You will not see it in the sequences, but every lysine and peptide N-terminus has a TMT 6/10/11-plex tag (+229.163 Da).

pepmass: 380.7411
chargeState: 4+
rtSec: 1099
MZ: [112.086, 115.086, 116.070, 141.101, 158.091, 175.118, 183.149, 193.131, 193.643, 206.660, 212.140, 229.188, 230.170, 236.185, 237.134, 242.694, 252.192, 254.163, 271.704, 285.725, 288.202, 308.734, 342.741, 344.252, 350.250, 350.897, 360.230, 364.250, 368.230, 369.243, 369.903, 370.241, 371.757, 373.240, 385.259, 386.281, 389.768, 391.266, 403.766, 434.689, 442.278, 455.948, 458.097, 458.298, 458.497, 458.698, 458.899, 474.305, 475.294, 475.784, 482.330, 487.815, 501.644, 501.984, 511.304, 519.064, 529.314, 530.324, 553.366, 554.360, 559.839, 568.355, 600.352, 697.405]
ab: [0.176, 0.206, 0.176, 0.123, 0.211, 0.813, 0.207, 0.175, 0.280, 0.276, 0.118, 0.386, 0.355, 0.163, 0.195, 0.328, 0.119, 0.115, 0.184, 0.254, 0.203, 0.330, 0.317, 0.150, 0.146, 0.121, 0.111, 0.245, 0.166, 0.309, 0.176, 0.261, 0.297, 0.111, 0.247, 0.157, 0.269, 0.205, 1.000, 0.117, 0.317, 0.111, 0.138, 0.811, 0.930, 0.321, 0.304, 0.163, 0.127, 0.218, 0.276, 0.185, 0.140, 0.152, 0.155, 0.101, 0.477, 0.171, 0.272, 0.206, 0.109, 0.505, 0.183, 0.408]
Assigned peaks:
y1 +R	175.118
y2 +I	288.202
y3 +P	385.259
y3^2	193.131
y4 +G	442.278
y5 +S	529.314
y6 +A	600.352
y7 +P	697.405
y9^2 +PR	475.784
y10^2 +A	511.304
b1^2 +R	193.643
b8^3	360.230
b9^2 +G	568.355
y1-NH3	158.091
y3-NH3	368.230
b2-NH3	482.330
b3-NH3	553.366
b5-NH3^2	403.766
b7-NH3^2	487.815
b9-NH3^2	559.839
Leading candidate: RIAPRPASGPIR
Confidence: 0.99
Modified residues: only the fixed ones
Formula: C64[13C]4H119N22[15N]O16
Mass error: +2.8 ppm
Share of listed intensity explained: 38%
Observed mass: 1518.935 Da
Residues whose order the peaks leave open: P4-R5

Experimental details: The study covers Homo sapiens and Rattus norvegicus. Protease: Arg-C. Spectra were acquired by HCD fragmentation; the instrument was Orbitrap Fusion Lumos.